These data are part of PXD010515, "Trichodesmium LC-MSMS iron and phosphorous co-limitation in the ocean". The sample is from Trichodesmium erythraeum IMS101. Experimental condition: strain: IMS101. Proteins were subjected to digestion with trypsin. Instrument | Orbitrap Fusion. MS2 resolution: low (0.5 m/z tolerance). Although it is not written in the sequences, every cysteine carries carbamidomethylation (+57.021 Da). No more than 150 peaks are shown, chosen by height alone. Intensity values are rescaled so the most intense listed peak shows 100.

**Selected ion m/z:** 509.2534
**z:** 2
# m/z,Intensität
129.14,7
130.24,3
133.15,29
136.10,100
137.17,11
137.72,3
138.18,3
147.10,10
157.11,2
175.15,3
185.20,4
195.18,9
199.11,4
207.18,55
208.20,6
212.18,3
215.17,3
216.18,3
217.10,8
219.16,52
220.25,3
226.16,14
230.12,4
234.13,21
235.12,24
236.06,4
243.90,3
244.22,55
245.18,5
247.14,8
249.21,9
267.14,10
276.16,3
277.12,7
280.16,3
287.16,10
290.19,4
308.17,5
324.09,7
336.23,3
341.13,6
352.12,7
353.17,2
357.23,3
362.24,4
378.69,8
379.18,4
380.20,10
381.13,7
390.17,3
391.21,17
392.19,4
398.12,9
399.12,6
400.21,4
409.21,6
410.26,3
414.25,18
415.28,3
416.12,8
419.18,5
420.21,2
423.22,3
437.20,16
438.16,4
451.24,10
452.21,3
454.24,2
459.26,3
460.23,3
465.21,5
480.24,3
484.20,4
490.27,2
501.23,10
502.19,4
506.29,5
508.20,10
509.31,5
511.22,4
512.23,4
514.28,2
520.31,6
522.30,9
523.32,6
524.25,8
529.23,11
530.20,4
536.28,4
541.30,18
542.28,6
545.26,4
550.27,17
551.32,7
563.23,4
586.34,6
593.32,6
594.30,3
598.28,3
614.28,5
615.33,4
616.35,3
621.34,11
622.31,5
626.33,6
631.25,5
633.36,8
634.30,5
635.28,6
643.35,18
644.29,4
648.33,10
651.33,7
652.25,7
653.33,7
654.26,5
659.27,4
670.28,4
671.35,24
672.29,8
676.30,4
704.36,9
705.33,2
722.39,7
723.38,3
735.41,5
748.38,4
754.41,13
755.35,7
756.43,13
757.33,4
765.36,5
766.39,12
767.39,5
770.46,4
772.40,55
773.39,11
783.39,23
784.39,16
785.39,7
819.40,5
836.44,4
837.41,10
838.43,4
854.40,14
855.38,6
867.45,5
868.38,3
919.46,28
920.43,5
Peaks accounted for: 133.15 [y1]; 207.18 [a2]; 234.13 [y2]; 235.12 [b2]; 459.26 [b4-18]; 541.30 [y5]; 542.28 [y5 isotope]; 614.28 [b5]; 643.35 [a6]; 670.28 [y6]; 671.35 [b6]; 672.29 [b6 isotope]; 756.43 [a7]; 765.36 [y7-18]; 766.39 [b7-18 or y7-17]; 783.39 [y7]; 836.44 [y8-18]; 837.41 [y8-17]; 838.43 [y8-17 isotope]; 854.40 [y8]; 855.38 [y8 isotope]; 867.45 [b8-18]; 868.38 [b8-18 isotope]
Candidates:
1. YALEHGLTN	near certain, 99%
Molecular formula: C45H68N12O15 | Error: -0.5 ppm | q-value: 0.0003 | Taxon: Trichodesmium erythraeum | Observed mass: 1016.492 Da | Stretches of unproven order: none